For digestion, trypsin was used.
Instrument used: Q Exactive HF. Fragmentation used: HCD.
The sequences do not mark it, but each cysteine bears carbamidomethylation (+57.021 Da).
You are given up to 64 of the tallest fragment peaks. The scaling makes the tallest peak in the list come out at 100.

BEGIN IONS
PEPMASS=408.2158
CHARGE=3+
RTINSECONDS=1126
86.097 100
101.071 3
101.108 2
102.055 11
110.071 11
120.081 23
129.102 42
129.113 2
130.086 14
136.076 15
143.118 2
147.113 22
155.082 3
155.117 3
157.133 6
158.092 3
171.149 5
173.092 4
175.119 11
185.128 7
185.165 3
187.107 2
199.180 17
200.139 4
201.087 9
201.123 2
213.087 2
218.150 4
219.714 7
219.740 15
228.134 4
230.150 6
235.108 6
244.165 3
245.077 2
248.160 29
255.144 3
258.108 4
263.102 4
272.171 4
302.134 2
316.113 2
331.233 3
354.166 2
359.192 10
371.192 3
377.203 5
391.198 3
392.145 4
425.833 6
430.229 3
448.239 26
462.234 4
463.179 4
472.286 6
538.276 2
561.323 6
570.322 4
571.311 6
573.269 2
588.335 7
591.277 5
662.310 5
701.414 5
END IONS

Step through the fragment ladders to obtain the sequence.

Precursor m/z = 408.2158, charge = 3+, neutral mass = 1221.626 Da.

The y ladder begins at 19.018 (water plus a proton) and is read from the C-terminus:
y1 147.113: +128.095 = K
y2 248.160: +101.047 = T
y3 377.203: +129.043 = E
y4 448.239: +71.036 = A
y5 561.323: +113.084 = L/I
Spacing between the final y ion and MH+: 661.31 = an unassigned stretch

Beginning at a proton (1.007), read the b ions from the N-terminus:
b2 200.139: +199.132 = perhaps A + K (order unknown)
b4 462.234: +262.095 = perhaps D + F, or M + M (order unknown)
b5 591.277: +129.043 = E
b6 662.310: +71.033 = A

What the steps support is (199.132 Da)(262.095 Da)EALAETK; they leave the rest open. L is written for L/I.

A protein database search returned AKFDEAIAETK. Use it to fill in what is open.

199.132 = AK (calculated 199.132)
262.095 = FD (calculated 262.095)
Its calculated mass is 1221.624 Da, and the precursor gives 1221.626.

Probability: 99%
Fragment annotation: imm L/I (86.10), imm K (101.11), imm E (102.06), imm F (120.08), y1-H2O (129.10), y1-NH3 (130.09), y1 (147.11), internal AI-CO (157.13), internal EA-CO (173.09), internal AI (185.13), b2 (200.14), internal EA (201.09), y2-H2O (230.15), internal FD-CO (235.11), internal DE (245.08), y2 (248.16), internal FD (263.10), internal AET (302.13), internal DEA (316.11), y3-H2O (359.19), y3 (377.20), internal KFD (391.20), internal FDE (392.15), y4-H2O (430.23), y4 (448.24), b4 (462.23), internal FDEA (463.18), y5 (561.32), b5-H2O (573.27), b5 (591.28), b6 (662.31)